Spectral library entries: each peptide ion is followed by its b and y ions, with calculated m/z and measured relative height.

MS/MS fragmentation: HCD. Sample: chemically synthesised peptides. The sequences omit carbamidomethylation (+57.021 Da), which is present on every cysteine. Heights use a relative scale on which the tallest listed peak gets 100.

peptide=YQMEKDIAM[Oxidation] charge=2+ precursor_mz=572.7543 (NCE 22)
* 166.053 -> 24 [y1]
* 237.090 -> 14 [y2]
* 292.129 -> 57 [b2]
* 423.170 -> 5 [b3]
* 465.201 -> 1 [y4]
* 490.231 -> 1 [b8^2]
* 491.223 -> 8 [y8^2]
* 552.212 -> 3 [b4]
* 593.296 -> 6 [y5]
* 722.339 -> 17 [y6]
* 795.334 -> 3 [b6]
* 853.379 -> 100 [y7]
* 908.418 -> 13 [b7]
* 979.455 -> 21 [b8]
* 981.438 -> 3 [y8]

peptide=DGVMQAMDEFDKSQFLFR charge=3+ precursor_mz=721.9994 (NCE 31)
* 173.056 -> 16 [b2]
* 175.119 -> 11 [y1]
* 272.124 -> 84 [b3]
* 322.187 -> 10 [y2]
* 403.165 -> 8 [b4]
* 435.271 -> 10 [y3]
* 463.266 -> 4 [y7^2]
* 520.780 -> 3 [y8^2]
* 531.223 -> 2 [b5]
* 594.314 -> 8 [y9^2]
* 602.260 -> 3 [b6]
* 658.835 -> 13 [y10^2]
* 710.398 -> 9 [y5]
* 716.349 -> 25 [y11^2]
* 781.869 -> 41 [y12^2]
* 797.430 -> 40 [y6]
* 817.388 -> 100 [y13^2]
* 881.417 -> 39 [y14^2]
* 925.525 -> 21 [y7]
* 946.937 -> 77 [y15^2]
* 996.471 -> 2 [y16^2]
* 1024.982 -> 3 [y17^2]
* 1040.552 -> 17 [y8]
* 1187.621 -> 11 [y9]
* 1316.663 -> 7 [y10]
* 1431.690 -> 9 [y11]
* 1562.731 -> 3 [y12]
* 1633.768 -> 3 [y13]

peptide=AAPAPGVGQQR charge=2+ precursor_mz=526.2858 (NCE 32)
* 143.081 -> 3 [b2]
* 175.119 -> 2 [y1]
* 240.134 -> 15 [b3]
* 311.171 -> 5 [b4]
* 371.204 -> 100 [y7^2]
* 406.722 -> 6 [y8^2]
* 455.249 -> 13 [y9^2]
* 488.258 -> 11 [y4]
* 490.767 -> 1 [y10^2]
* 587.326 -> 5 [y5]
* 644.347 -> 15 [y6]
* 741.400 -> 90 [y7]
* 812.437 -> 11 [y8]
* 909.490 -> 13 [y9]

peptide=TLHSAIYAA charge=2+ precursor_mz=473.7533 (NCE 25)
* 161.092 -> 61 [y2]
* 215.139 -> 2 [b2]
* 312.179 -> 3 [b6^2]
* 324.155 -> 11 [y3]
* 352.198 -> 5 [b3]
* 393.711 -> 12 [b7^2]
* 429.229 -> 10 [b8^2]
* 439.230 -> 3 [b4]
* 510.267 -> 19 [b5]
* 623.351 -> 74 [b6]
* 786.414 -> 100 [b7]
* 857.452 -> 30 [b8]

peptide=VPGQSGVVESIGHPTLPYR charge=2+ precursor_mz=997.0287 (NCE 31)
* 175.119 -> 12 [y1]
* 197.128 -> 9 [b2]
* 254.150 -> 3 [b3]
* 382.208 -> 14 [b4]
* 435.235 -> 45 [y3]
* 469.241 -> 6 [b5]
* 526.262 -> 25 [b6]
* 548.319 -> 6 [y4]
* 625.330 -> 25 [b7]
* 649.367 -> 3 [y5]
* 724.399 -> 9 [b8]
* 746.420 -> 100 [y6]
* 762.912 -> 5 [y14^2]
* 806.428 -> 5 [y15^2]
* 853.441 -> 8 [b9]
* 870.457 -> 6 [y16^2]
* 883.478 -> 23 [y7]
* 898.968 -> 9 [y17^2]
* 940.500 -> 52 [y8]
* 947.495 -> 71 [y18^2]
* 1053.584 -> 17 [y9]
* 1140.616 -> 38 [y10]
* 1247.638 -> 15 [b13]
* 1269.659 -> 42 [y11]
* 1368.727 -> 51 [y12]
* 1467.795 -> 6 [y13]
* 1524.817 -> 18 [y14]
* 1558.822 -> 6 [b16]
* 1611.849 -> 32 [y15]
* 1796.929 -> 14 [y17]

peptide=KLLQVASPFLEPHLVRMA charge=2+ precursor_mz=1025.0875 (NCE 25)
* 242.186 -> 9 [b2]
* 355.270 -> 21 [b3]
* 377.197 -> 32 [y3]
* 476.265 -> 17 [y4]
* 483.329 -> 15 [b4]
* 582.397 -> 61 [b5]
* 589.349 -> 9 [y5]
* 653.434 -> 64 [b6]
* 740.466 -> 74 [b7]
* 823.461 -> 100 [y7]
* 904.498 -> 15 [y16^2]
* 952.503 -> 24 [y8]
* 1065.587 -> 12 [y9]
* 1097.672 -> 15 [b10]
* 1226.714 -> 27 [b11]
* 1309.708 -> 49 [y11]
* 1396.741 -> 20 [y12]
* 1467.778 -> 19 [y13]

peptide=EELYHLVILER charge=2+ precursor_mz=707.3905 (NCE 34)
* 175.119 -> 28 [y1]
* 259.092 -> 59 [b2]
* 304.162 -> 5 [y2]
* 372.177 -> 22 [b3]
* 417.246 -> 14 [y3]
* 440.274 -> 45 [y7^2]
* 521.806 -> 12 [y8^2]
* 530.330 -> 28 [y4]
* 535.240 -> 2 [b4]
* 578.348 -> 11 [y9^2]
* 629.398 -> 72 [y5]
* 642.869 -> 4 [y10^2]
* 672.299 -> 15 [b5]
* 742.482 -> 100 [y6]
* 785.383 -> 10 [b6]
* 879.541 -> 89 [y7]
* 884.451 -> 7 [b7]
* 997.535 -> 4 [b8]
* 1042.604 -> 41 [y8]
* 1155.688 -> 14 [y9]

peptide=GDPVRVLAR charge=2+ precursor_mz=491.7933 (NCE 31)
* 175.119 -> 4 [y1]
* 405.769 -> 100 [y7^2]
* 458.309 -> 1 [y4]
* 808.468 -> 2 [b8]

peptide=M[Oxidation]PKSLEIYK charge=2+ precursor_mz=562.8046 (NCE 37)
* 147.113 -> 100 [y1]
* 245.095 -> 7 [b2]
* 310.176 -> 95 [y2]
* 351.678 -> 4 [b6^2]
* 373.190 -> 8 [b3]
* 376.713 -> 2 [y6^2]
* 423.260 -> 20 [y3]
* 440.761 -> 6 [y7^2]
* 460.222 -> 5 [b4]
* 489.287 -> 21 [y8^2]
* 552.303 -> 10 [y4]
* 573.307 -> 8 [b5]
* 665.387 -> 12 [y5]
* 702.349 -> 50 [b6]
* 752.419 -> 77 [y6]
* 815.433 -> 19 [b7]
* 880.514 -> 26 [y7]
* 977.567 -> 12 [y8]